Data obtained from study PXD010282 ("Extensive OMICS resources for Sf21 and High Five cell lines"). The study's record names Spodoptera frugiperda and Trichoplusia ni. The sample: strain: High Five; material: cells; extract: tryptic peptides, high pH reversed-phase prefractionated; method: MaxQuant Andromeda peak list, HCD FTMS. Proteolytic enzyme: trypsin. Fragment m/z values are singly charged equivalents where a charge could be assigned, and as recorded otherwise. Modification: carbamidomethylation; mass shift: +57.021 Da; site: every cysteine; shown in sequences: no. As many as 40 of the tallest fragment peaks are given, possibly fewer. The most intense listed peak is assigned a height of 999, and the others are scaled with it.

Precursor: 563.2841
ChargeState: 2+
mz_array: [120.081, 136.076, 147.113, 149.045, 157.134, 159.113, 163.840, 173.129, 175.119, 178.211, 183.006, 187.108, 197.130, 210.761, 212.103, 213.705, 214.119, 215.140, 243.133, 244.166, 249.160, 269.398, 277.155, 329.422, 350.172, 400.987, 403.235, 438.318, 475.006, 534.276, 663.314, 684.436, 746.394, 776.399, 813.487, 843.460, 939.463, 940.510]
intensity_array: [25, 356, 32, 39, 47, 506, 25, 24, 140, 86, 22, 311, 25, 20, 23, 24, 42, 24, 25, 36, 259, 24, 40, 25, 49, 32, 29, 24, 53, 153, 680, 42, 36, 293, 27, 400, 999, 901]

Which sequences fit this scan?
SVYIEMLDR - 0.99

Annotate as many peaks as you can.
immonium Y (136.08) | a2 (159.11) | y1 (175.12) | b2 (187.11) | internal IE-CO (215.14) | internal IE (243.13) | internal YI-CO (249.16) | internal YI (277.16) | b3 (350.17) | y3 (403.24) | y4 (534.28) | y5 (663.31) | y6 (776.40) | y7 (939.46)

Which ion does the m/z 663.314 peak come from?
At m/z 663.314 the ion is y5, which denotes the last 5 residues (EMLDR), charge 1+.